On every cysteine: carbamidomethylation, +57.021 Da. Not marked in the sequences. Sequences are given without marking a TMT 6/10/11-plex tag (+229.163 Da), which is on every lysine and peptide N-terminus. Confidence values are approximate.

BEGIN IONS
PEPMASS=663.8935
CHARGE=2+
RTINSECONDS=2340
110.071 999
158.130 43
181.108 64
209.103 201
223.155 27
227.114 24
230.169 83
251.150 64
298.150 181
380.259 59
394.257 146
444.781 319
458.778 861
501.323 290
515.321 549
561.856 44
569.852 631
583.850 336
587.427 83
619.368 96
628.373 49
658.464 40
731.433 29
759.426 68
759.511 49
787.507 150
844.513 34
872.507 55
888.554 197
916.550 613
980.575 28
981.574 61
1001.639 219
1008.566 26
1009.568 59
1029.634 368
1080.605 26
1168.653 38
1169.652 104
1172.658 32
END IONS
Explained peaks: 110.07 = immonium H | 181.11 = HA-28 internal | 209.10 = HA internal | 223.16 = LH-28 internal | 230.17 = whole tag | 251.15 = LH internal | 298.15 = y3 | 458.78 = b4^2+ | 515.32 = b5^2+ | 583.85 = b6^2+ | 587.43 = b1 | 619.37 = b7^2+ | 658.46 = b2 | 759.51 = a3 | 787.51 = b3 | 888.55 = a4 | 916.55 = b4 | 1001.64 = a5 | 1029.63 = b5
Candidate peptides: {"KAEELHAA": "99%"}
Elemental formula: C53[13C]8H101N13[15N]2O17
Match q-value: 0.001
Measured neutral mass: 1325.772 Da
Peptide ends: one end was not made by the enzyme
Residues whose order the peaks leave open: none

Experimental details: The sample derives from Drosophila melanogaster. Conditions of this sample: material: embryos; time: 18-24 h after egg laying; extract: anti-HA immunoprecipitation; mixed conditions: BRWD3-HA IP and Oregon-R control IP, 3 replicates each. The peptides come from proteins digested with trypsin. Note that the data were acquired on Orbitrap Fusion with HCD fragmentation.